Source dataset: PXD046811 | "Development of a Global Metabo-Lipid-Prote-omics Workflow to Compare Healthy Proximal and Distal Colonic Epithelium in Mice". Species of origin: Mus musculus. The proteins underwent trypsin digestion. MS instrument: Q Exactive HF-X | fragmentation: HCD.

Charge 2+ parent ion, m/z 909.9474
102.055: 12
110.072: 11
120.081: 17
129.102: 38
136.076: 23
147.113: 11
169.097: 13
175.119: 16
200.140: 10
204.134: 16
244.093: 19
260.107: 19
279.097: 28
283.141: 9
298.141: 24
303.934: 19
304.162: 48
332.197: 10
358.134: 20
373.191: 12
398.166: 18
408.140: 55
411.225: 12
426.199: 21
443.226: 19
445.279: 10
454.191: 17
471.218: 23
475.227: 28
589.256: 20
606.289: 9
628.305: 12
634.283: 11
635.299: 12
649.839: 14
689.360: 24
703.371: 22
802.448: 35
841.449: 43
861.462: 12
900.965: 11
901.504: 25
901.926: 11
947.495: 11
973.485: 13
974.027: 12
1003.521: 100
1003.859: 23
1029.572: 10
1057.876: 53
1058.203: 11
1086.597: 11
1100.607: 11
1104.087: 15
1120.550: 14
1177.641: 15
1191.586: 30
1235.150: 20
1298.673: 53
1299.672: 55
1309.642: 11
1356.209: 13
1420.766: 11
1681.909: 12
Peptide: DGKNNVAFMSYFLQGK [good, 90%]
Modifications: none; Monoisotopic mass: 1817.8771 Da; Intensity explained: 16%; Bond coverage: 7 of 15; Protein: Coatomer subunit beta' (Copb2, O55029); Protein's organism: Mus musculus; Residues whose order the peaks leave open: D1-V6, M9-F12
Peak assignments:
102.055: 12 ?
110.072: 11 ?
120.081: 17 imm(F)
129.102: 38 y1-H2O
136.076: 23 imm(Y)
147.113: 11 y1
169.097: 13 ?
175.119: 16 ?
200.140: 10 ?
204.134: 16 y2
244.093: 19 ?
260.107: 19 ?
279.097: 28 ?
283.141: 9 b3-H2O
298.141: 24 ?
303.934: 19 ?
304.162: 48 ?
332.197: 10 y3
358.134: 20 ?
373.191: 12 ?
398.166: 18 b4-NH3
408.140: 55 ?
411.225: 12 ?
426.199: 21 ?
443.226: 19 ?
445.279: 10 y4
454.191: 17 ?
471.218: 23 ?
475.227: 28 ?
589.256: 20 ?
606.289: 9 ?
628.305: 12 b6
634.283: 11 ?
635.299: 12 ?
649.839: 14 ?
689.360: 24 ?
703.371: 22 ?
802.448: 35 ?
841.449: 43 ?
861.462: 12 ?
900.965: 11 ?
901.504: 25 ?
901.926: 11 ?
947.495: 11 ?
973.485: 13 y8
974.027: 12 ?
1003.521: 100 ?
1003.859: 23 ?
1029.572: 10 ?
1057.876: 53 ?
1058.203: 11 ?
1086.597: 11 ?
1100.607: 11 ?
1104.087: 15 ?
1120.550: 14 y9
1177.641: 15 ?
1191.586: 30 y10
1235.150: 20 ?
1298.673: 53 ?
1299.672: 55 ?
1309.642: 11 ?
1356.209: 13 ?
1420.766: 11 ?
1681.909: 12 ?